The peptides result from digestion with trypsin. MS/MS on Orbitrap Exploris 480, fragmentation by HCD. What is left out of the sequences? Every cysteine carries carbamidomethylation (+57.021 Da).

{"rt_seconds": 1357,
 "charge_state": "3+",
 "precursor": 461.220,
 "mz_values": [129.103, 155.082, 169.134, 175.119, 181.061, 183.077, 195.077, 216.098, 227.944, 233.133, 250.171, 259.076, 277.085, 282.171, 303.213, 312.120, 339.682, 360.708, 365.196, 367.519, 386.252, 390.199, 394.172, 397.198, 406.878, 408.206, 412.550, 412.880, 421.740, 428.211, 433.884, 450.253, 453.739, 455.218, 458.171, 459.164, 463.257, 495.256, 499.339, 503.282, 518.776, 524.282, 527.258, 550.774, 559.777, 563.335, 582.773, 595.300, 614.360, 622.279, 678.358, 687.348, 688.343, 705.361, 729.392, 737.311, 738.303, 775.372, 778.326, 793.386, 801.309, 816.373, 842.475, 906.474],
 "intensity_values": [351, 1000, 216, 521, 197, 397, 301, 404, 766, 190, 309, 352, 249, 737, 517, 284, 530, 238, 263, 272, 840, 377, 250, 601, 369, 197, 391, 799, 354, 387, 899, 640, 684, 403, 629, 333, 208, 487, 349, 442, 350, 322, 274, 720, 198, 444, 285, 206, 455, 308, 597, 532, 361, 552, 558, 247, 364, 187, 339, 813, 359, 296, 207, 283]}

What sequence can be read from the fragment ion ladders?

Charge 3+ and m/z 461.220 put the neutral mass of the precursor at 1380.638 Da.

y series, read from the C-terminus, starting from water plus a proton (19.018):
y1 175.119: +156.101 = R
y2 303.213: +128.094 = K
y3 450.253: +147.040 = M(+15.99)
y4 563.335: +113.082 = L/I
y5 678.358: +115.023 = D
y6 793.386: +115.028 = D
y7 906.474: +113.088 = L/I
From the last y ion to the whole peptide (MH+): 475.17 = a gap, not read here

Reading, N- to C-terminus: <475.17>LDDLM(ox)KR (unresolved stretches are given as masses). Read L as L or I.

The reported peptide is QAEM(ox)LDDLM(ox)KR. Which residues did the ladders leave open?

QAEM(ox) accounts for the 475.17 gap (calc. 475.174).
Total: 1380.638 Da calculated, 1380.638 Da from the precursor.

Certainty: confident, 99%
Peaks accounted for: 175.119 = y1, 183.077 = b2-NH3, 250.171 = y4-CH4SO²⁺, 282.171 = y4²⁺, 303.213 = y2, 312.120 = b3-NH3, 339.682 = y5²⁺, 365.196 = y6-CH4SO²⁺, 386.252 = y3-CH4SO, 397.198 = y6²⁺, 421.740 = y7-CH4SO²⁺, 450.253 = y3, 453.739 = y7²⁺, 455.218 = prec-H2O³⁺, 458.171 = b4-H2O, 495.256 = y8-CH4SO²⁺, 499.339 = y4-CH4SO, 527.258 = y8²⁺, 563.335 = y4, 582.773 = y9-H2O²⁺, 614.360 = y5-CH4SO, 678.358 = y5, 729.392 = y6-CH4SO, 775.372 = y6-H2O, 793.386 = y6, 801.309 = b7-H2O, 842.475 = y7-CH4SO, 906.474 = y7